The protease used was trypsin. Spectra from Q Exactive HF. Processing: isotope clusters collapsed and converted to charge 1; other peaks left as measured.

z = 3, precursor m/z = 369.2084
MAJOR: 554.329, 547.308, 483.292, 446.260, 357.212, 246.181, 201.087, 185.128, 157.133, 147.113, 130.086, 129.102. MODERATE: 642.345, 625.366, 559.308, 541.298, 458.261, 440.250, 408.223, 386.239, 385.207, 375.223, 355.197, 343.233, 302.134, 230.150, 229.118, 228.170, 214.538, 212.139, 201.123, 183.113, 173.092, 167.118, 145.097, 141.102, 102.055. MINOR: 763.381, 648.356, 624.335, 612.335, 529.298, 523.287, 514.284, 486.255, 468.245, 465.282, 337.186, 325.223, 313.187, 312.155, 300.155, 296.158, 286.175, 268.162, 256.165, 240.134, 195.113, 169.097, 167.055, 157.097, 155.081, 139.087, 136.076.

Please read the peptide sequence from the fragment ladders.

Precursor m/z 369.2084 at 3+ works out to 1104.603 Da neutral mass.

y series | from C-terminus | start H2O + H+ (19.018):
y1 147.113: +128.095 = K
y2 246.181: +99.068 = V
y3 375.223: +129.042 = E
y4 446.260: +71.037 = A
y5 547.308: +101.048 = T
y6 648.356: +101.048 = T
y7 763.381: +115.025 = D
Difference between MH+ and the last y ion: 342.23 = an unassigned stretch

We read the b series from the N-terminus, starting from a proton (1.007):
b2 230.150: +229.143 = possibly K + T
b3 343.233: +113.083 = L/I
b4 458.261: +115.028 = D
b5 559.308: +101.047 = T

Result: {229.143}LDTTAEVK, incomplete where a mass is shown. L = Leu or Ile.

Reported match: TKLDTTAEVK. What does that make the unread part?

- TK: calculated 229.143, observed 229.143
The peptide's calculated mass is 1104.603 Da.

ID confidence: confident, 99%
Interpreted peaks: immonium E = 102.06 | y1-H2O = 129.10 | y1-NH3 = 130.09 | int(TA-CO) = 145.10 | y1 = 147.11 | int(TA-H2O) = 155.08 | int(TA) = 173.09 | int(AE) = 201.09 | int(LD-CO) = 201.12 | b2-H2O = 212.14 | y2-H2O = 228.17 | int(LD) = 229.12 | b2 = 230.15 | y2 = 246.18 | int(AEV) = 300.16 | int(TAE) = 302.13 | b3-H2O = 325.22 | b3 = 343.23 | y3-H2O = 357.21 | y3 = 375.22 | b4-H2O = 440.25 | y4 = 446.26 | b4 = 458.26 | y5-H2O = 529.30 | b5-H2O = 541.30 | y5 = 547.31 | b5 = 559.31 | b6-H2O = 642.35 | y6 = 648.36 | y7 = 763.38